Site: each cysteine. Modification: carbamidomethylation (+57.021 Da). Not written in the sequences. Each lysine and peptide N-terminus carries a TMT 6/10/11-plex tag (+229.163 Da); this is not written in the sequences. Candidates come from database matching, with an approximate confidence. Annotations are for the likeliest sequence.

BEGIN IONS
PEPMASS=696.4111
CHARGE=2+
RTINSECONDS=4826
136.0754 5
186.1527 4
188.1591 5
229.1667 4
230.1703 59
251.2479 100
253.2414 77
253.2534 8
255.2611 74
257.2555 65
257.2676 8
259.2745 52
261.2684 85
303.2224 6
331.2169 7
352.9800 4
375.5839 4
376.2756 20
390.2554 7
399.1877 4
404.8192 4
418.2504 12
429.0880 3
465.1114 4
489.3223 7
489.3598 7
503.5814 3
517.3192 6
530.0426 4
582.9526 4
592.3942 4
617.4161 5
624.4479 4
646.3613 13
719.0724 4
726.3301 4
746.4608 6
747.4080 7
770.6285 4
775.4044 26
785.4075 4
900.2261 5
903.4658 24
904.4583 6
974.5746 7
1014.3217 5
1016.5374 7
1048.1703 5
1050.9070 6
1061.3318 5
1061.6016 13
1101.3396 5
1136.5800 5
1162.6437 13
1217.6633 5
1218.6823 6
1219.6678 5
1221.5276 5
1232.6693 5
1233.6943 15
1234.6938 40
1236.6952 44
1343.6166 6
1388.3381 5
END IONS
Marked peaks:
m/z 376.2756: y1 +K
m/z 489.3598: y2 +I
m/z 617.4161: y3 +Q
m/z 746.4608: y4 +E
m/z 974.5746: y6 +VE
m/z 1061.6016: y7 +S
m/z 331.2169: b1 +T
m/z 418.2504: b2 +S
m/z 517.3192: b3 +V
m/z 646.3613: b4 +E
m/z 775.4044: b5 +E
m/z 903.4658: b6 +Q
m/z 1016.5374: b7 +I
m/z 303.2224: a1
m/z 390.2554: a2
m/z 489.3223: a3
m/z 747.4080: a5
m/z 230.1703: cleaved tag
Putative peptide: TSVEEQIK (99%)
Monoisotopic mass: 1390.8073 Da
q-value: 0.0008
Protein match: Coiled-coil domain-containing protein 189 (MGAL_10B004396, A0A8B6HFV4)
Residues: 268-275
Order taken from the database: none

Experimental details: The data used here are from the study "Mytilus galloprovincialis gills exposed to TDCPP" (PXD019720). Derived from Mytilus galloprovincialis. Recorded for this sample: run type: fraction series; material: gills; mixed conditions: control, solvent control (acetone) and TDCPP 10 µg/L at 7 and 28 days; extract: high pH reversed-phase peptide fraction; fraction: fraction 3. enzyme=trypsin. Source instrument: LTQ Orbitrap Elite.